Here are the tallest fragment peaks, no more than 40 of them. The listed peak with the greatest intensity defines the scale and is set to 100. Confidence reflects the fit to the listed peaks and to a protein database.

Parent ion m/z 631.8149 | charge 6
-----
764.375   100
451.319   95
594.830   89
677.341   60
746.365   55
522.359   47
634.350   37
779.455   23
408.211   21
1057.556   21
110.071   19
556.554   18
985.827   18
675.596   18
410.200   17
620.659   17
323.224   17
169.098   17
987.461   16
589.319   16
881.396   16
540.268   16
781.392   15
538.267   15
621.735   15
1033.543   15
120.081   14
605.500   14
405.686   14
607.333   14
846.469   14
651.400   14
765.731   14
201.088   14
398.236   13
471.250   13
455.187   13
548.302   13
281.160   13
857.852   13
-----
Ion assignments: 764.375 (b5), 451.319 (y1), 594.830 (y9^2), 677.341 (b4), 746.365 (b5-18), 522.359 (y2), 779.455 (y5), 1057.556 (b8), 169.098 (int PA), 651.400 (y3), 201.088 (int EA), 548.302 (b3)
Suggested sequence: [+304.2071]-GEGESPPVNGTDEAAGATGDAIEPAPPSQGAEAK[+304.2071] (prob. 90%)
Modifications: a TMTpro tag on the N-terminus and a TMTpro tag on K34
Theoretical neutral mass: 3784.8525 Da
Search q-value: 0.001
Source protein: MARCKS-related protein (MARCKSL1, P49006)
Organism: Homo sapiens
Observed mass: 3784.846 Da
Order not shown by the fragments: G1-G3, P6-V8, N9-A25, P26-Q29, G30-A31

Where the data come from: The specimen is from Homo sapiens. The sample: run type: fraction series; material: spinal cord tissue; extract: high-pH reversed-phase peptide fraction; fraction: 24. The proteins underwent trypsin digestion. The fragmentation method was HCD, and the measurements were made on Orbitrap Astral.